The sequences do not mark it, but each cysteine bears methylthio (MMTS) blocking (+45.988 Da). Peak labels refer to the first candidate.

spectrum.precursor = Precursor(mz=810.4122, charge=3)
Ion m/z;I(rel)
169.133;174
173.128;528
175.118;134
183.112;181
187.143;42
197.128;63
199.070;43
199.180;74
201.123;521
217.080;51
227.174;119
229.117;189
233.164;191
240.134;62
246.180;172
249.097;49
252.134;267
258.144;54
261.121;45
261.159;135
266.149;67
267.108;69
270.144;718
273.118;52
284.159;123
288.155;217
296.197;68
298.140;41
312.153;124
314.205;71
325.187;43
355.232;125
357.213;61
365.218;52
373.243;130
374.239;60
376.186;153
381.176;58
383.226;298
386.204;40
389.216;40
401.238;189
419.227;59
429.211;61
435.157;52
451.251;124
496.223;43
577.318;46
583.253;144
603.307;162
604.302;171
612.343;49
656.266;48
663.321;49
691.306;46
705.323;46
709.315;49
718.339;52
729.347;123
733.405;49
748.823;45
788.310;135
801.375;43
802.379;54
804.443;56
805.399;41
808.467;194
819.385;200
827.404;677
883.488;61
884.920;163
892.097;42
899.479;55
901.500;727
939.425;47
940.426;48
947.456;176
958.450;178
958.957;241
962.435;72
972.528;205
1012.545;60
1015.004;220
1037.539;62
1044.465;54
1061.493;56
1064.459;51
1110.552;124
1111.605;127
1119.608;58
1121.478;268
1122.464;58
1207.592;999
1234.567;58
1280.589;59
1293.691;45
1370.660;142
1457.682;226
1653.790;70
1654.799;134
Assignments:
246.180  y2 +VK
374.239  y3 +Q
603.307  y5 +ND
718.339  y6 +D
819.385  y7 +T
1110.552  y9 +YK
1207.592  y10 +P
604.302  y10^2
1370.660  y11 +Y
1457.682  y12 +S
729.347  y12^2
1653.790  y14 +PV
827.404  y14^2
884.920  y15^2 +D
958.450  y16^2 +F
1015.004  y17^2 +L
201.123  b2 +LS
288.155  b3 +S
401.238  b4 +I
972.528  b9
357.213  y3-17
801.375  y7-18
183.112  b2-18
270.144  b3-18
383.226  b4-18
173.128  a2
373.243  a4
169.133  int. PV-28
197.128  int. PV
199.070  int. TD-18
199.180  int. IL-28
217.080  int. TD
227.174  int. IL
233.164  int. LF-28
261.121  int. YP
261.159  int. LF
266.149  int. PVS-18
284.159  int. PVS
296.197  int. SIL-18
312.153  int. DPV
314.205  int. SIL
376.186  int. LFD
389.216  int. PYK
958.957  y16^2+i
1654.799  y14+i
First choice: LSSILFDPVSYPYKTDNDQVK
Probability correct: 99%
Elemental formula: C111H169N25O36
Monoisotopic mass: 2428.2162 Da
Backbone bonds with an ion: 15 of 20
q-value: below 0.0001
Protein match: Nucleoporin NUP145 (NUP145, P49687)
Location: 842-862
Protein's organism: Saccharomyces cerevisiae
Precursor neutral mass: 2428.215 Da

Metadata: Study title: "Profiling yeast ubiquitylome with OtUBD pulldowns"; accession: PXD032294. Species: Saccharomyces cerevisiae. Yeast grown in YPD to mid-log phase and lysed by cryogrinding with NEM. Lysate was native or urea-denatured, then pulled down with OtUBD or control resin and eluted with glycine pH 2.5. Proteins were MMTS-alkylated, trypsin-digested and analysed by LC-MS/MS on a Q Exactive. Conditions of this sample: material: whole cell lysate, affinity pulldown eluate; medium: YPD; time: mid-exponential phase. The sample was digested using trypsin. Run on Q Exactive.